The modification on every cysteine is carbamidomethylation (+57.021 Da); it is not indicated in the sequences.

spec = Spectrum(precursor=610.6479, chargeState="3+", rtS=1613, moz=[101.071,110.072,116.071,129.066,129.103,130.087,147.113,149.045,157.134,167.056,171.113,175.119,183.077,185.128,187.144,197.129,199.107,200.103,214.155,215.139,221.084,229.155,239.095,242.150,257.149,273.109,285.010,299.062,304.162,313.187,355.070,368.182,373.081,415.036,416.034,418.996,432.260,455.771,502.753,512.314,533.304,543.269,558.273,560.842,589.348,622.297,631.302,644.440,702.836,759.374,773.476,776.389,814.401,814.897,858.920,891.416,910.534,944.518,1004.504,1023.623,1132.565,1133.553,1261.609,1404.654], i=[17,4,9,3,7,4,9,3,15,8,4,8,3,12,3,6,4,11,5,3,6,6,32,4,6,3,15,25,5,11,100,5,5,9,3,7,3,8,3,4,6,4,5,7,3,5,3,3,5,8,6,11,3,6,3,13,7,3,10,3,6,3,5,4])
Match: IAQLE(+14.02)EQLDNETKER (confidence 90%)
Molecular formula: C76H128N22O30; Calculated monoisotopic mass: 1828.9167 Da; Mass error: +2.8 ppm; Backbone bonds with an ion: 13 of 14; Source protein: Myosin-9 (MYH9, P35579); Species: Homo sapiens; Precursor neutral mass: 1828.922 Da; Order not shown by the fragments: N10-E11
Assigned peaks: Imm-Q (101.071); a2 (157.134); y1 (175.119); b2 (185.128); y2 (304.162); b3 (313.187); y3 (432.260); y8²⁺ (502.753); y4 (533.304); y9-NH3²⁺ (558.273); y10-H2O²⁺ (622.297); y10²⁺ (631.302); y11²⁺ (702.836); y12²⁺ (759.374); y6 (776.389); y13-H2O²⁺ (814.401); y13-NH3²⁺ (814.897); y14²⁺ (858.920); y7 (891.416); y8 (1004.504); y9 (1132.565); y10 (1261.609); y11 (1404.654)

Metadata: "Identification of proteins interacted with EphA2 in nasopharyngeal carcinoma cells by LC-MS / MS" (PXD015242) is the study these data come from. Sampled organism(s): Homo sapiens. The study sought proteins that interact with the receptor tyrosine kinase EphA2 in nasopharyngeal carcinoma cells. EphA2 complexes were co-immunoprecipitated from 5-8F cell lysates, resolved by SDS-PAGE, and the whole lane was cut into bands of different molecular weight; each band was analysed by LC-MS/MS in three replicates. The sample: strain: 5-8F nasopharyngeal carcinoma cell line; material: cell lysate; health: nasopharyngeal carcinoma; extract: anti-EphA2 co-immunoprecipitate, SDS-PAGE in-gel tryptic digest. The peptides result from digestion with trypsin. MS2 spectra: HCD, acquired on Q Exactive.